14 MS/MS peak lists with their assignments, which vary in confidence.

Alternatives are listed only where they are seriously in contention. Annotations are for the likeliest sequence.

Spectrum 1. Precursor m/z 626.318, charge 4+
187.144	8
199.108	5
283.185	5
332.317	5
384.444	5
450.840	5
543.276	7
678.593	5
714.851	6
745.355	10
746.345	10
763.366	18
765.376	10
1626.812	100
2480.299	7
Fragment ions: 714.851 (y11(2+)); 765.376 (y12(2+)); 1626.812 (y13); 763.366 (b6); 745.355 (b6-18); 746.345 (b6-17); 199.108 (internal PT)
Best match: EKYENVIPTINDYYRETNLK
Chance of being right: 60%
Runners-up: other (prob. 40%)
Neutral mass: 2501.243 Da

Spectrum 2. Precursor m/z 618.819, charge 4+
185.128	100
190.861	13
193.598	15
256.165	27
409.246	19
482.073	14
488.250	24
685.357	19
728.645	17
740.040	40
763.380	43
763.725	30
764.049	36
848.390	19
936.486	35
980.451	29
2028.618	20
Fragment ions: 409.246 (y3); 685.357 (y5); 763.380 (y19(3+)); 185.128 (b2); 256.165 (b3)
Best match: ALALYNDKQYASAQHIFEYVK
Chance of being right: 60%
Runners-up: other (prob. 40%)
Neutral mass: 2471.247 Da

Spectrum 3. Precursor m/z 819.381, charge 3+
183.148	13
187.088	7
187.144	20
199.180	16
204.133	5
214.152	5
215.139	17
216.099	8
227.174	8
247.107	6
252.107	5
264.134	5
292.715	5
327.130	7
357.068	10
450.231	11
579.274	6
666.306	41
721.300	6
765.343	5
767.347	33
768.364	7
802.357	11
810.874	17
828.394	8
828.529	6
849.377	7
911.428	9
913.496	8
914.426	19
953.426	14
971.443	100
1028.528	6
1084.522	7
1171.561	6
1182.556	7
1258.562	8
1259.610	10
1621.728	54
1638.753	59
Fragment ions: 450.231 (y4); 579.274 (y5); 666.306 (y6); 767.347 (y7); 914.426 (y8); 971.443 (y9); 1084.522 (y10); 1171.561 (y11); 215.139 (b2); 953.426 (y9-18); 187.144 (a2); 216.099 (internal SQ)
Best match: LTSGYNFAESQSSLGFTSETSSR
Chance of being right: 90%
PTMs: none
Neutral mass: 2455.121 Da

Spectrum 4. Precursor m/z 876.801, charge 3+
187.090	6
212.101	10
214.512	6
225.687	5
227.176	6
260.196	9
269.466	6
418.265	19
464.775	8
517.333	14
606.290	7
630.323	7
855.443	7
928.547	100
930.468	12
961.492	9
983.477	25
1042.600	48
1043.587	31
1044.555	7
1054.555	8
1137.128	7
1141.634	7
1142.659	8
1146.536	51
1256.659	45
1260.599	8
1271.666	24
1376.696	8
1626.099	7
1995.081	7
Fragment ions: 418.265 (y4); 517.333 (y5); 928.547 (y9); 464.775 (y9(2+)); 1042.600 (y10); 1044.555 (y19(2+)); 983.477 (b9); 1146.536 (b10); 630.323 (b11(2+)); 212.101 (internal PN); 227.176 (internal IL)
Best match: TDPNLKNEAYILDVNPNSIVISAK
Chance of being right: 90%
PTMs: none
Neutral mass: 2627.381 Da

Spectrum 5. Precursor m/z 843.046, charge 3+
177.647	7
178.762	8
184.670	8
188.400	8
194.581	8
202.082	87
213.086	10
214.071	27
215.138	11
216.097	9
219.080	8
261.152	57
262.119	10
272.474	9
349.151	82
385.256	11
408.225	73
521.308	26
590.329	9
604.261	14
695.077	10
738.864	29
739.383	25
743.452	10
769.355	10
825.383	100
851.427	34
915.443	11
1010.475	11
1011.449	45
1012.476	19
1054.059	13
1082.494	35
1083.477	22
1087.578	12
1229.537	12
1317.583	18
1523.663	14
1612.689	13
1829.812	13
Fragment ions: 261.152 (y2); 408.225 (y3); 521.308 (y4); 851.427 (y7); 1011.449 (y8); 1082.494 (y9); 202.082 (b2); 349.151 (b3); 1083.477 (b10); 1612.689 (y15-18); 216.097 (internal SAG); 262.119 (internal NF)
Best match: SNFIYNSAGEAGSFAC[+57.0215]SNEIFNK
Chance of being right: 90%
PTMs: carbamidomethylation on C16
Neutral mass: 2526.116 Da

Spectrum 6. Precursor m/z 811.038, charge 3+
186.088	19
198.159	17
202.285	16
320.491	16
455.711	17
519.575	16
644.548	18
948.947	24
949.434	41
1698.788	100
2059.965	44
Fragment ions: 1698.788 (y14); 948.947 (y16(2+)); 2059.965 (y17); 186.088 (b2)
Best match: ANWYPTPEQQKEGWGADYYK
Chance of being right: 60%
Runners-up: other (prob. 40%)
Neutral mass: 2430.092 Da

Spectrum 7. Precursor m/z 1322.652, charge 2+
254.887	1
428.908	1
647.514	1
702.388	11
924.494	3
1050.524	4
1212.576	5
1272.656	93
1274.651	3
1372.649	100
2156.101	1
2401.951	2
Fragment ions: 1372.649 (y10); 1272.656 (b11)
Best match: NTIFLQRMGPNYVKDC[+57.0215]FQWAR
Chance of being right: 60%
Runners-up: other (prob. 40%)
Neutral mass: 2643.289 Da

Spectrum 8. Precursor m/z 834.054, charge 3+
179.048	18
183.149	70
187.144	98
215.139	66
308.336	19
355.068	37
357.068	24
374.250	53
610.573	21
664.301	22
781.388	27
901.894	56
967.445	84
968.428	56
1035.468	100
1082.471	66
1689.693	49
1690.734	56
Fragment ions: 374.250 (y3); 781.388 (y6); 967.445 (y8); 1082.471 (y9); 1689.693 (y14); 901.894 (y15(2+)); 1035.468 (y18(2+)); 215.139 (b2); 187.144 (a2)
Best match: ITTDGPILSNNEYDGEEYDARK
Chance of being right: 90%
PTMs: none
Neutral mass: 2499.140 Da

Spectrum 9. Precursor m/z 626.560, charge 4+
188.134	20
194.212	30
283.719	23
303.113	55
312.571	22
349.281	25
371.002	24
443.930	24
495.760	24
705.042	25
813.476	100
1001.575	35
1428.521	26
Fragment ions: 813.476 (y8); 1001.575 (y10); 303.113 (b3)
Best match: AC[+57.0215]AVTFIDYFANESTPAAADIKK
Chance of being right: 55%
Runners-up: other (prob. 45%)
Neutral mass: 2502.211 Da

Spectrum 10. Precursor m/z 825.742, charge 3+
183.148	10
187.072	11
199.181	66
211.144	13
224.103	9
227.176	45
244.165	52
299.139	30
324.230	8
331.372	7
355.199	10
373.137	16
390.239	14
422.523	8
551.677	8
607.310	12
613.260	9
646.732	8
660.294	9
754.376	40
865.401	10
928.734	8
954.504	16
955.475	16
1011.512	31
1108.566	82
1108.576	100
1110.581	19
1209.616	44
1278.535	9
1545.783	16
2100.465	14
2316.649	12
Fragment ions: 244.165 (y2); 607.310 (y5); 754.376 (y6); 954.504 (y8); 1011.512 (y9); 1108.566 (y10); 1209.616 (y11); 227.176 (b2); 390.239 (b3); 355.199 (y3-18); 199.181 (a2)
Best match: ILYYSFTNYTTPGSIFSFEPK
Chance of being right: 90%
PTMs: none
Neutral mass: 2474.204 Da

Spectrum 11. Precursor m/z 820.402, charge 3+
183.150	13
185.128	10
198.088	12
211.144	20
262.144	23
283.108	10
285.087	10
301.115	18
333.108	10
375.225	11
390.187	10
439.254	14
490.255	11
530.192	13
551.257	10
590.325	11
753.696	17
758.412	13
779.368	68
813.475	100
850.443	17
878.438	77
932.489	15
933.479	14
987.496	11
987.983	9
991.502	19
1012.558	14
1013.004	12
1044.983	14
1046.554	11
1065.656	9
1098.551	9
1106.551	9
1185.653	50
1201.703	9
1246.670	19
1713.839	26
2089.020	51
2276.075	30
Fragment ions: 262.144 (y2); 375.225 (y3); 490.255 (y4); 813.475 (y7); 1012.558 (y9); 1246.670 (y11); 1713.839 (y15); 987.496 (y17(2+)); 2089.020 (y18); 1044.983 (y18(2+)); 185.128 (b2); 1013.004 (y18-64(2+)); 439.254 (internal PLLD)
Best match: AIWDM[+15.9949]INDTHSFAQPLLDIDK
Chance of being right: 98%
PTMs: oxidation on M5
Neutral mass: 2458.184 Da

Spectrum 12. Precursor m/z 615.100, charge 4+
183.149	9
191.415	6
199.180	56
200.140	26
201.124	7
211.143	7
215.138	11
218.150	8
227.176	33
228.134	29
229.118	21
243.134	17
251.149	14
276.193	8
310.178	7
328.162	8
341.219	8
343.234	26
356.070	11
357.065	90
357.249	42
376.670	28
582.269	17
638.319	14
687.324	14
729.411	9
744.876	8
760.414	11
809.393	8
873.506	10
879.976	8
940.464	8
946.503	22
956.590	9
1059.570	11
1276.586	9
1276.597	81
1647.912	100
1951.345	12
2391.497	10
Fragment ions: 343.234 (y3); 956.590 (y8); 1647.912 (y14); 1059.570 (y18(2+)); 227.176 (b2); 879.976 (y15-18(2+)); 199.180 (a2); 341.219 (internal ILN)
Best match: LILNLNEPTSYKDVSWIKPVK
Chance of being right: 90%
PTMs: none
Neutral mass: 2456.371 Da

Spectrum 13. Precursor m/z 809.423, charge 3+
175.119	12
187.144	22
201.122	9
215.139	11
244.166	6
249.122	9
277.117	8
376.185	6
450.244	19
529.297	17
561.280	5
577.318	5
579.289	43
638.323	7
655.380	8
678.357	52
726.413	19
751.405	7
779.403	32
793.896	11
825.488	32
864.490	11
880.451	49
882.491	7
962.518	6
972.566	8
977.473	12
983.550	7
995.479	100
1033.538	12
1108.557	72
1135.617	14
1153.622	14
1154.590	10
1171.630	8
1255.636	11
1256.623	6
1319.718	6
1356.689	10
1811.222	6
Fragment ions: 175.119 (y1); 450.244 (y3); 579.289 (y4); 678.357 (y5); 779.403 (y6); 880.451 (y7); 995.479 (y8); 1108.557 (y9); 1255.636 (y10); 1356.689 (y11); 655.380 (b6); 726.413 (b7); 825.488 (b8); 983.550 (b10); 1171.630 (b12); 561.280 (y4-18); 977.473 (y8-18); 864.490 (b9-18); 1153.622 (b12-18); 577.318 (b12-18(2+)); 201.122 (internal TV); 249.122 (internal TF); 277.117 (internal EF); 376.185 (internal FLD)
Best match: KVLDAQAVGTSTFLDTTVEFQR
Chance of being right: 99%
PTMs: none
Neutral mass: 2425.247 Da

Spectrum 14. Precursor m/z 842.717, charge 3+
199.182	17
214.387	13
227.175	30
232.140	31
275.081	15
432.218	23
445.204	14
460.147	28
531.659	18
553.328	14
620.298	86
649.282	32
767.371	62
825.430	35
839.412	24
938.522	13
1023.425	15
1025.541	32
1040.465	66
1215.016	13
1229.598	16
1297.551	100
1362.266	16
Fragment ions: 232.140 (y2); 432.218 (y4); 620.298 (y6); 767.371 (y7); 1040.465 (y10); 1297.551 (y12); 649.282 (y12(2+)); 227.175 (b2); 1229.598 (b12); 1023.425 (y10-17); 199.182 (a2); 275.081 (internal GGC[+57.0215]); 460.147 (internal PC[+57.0215]SD)
Best match: IIVSLGGWGGC[+57.0215]EPC[+57.0215]SDAFSTAEGR
Chance of being right: 90%
PTMs: carbamidomethylation on C11 and carbamidomethylation on C14
Neutral mass: 2525.129 Da

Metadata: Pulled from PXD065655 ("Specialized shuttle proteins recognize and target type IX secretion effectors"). The sample was obtained from Flavobacterium johnsoniae. Proteolysis: trypsin. Recorded on Q Exactive Plus. The peak lists were processed by MaxQuant, which moves fragments of known charge to their 1+ m/z.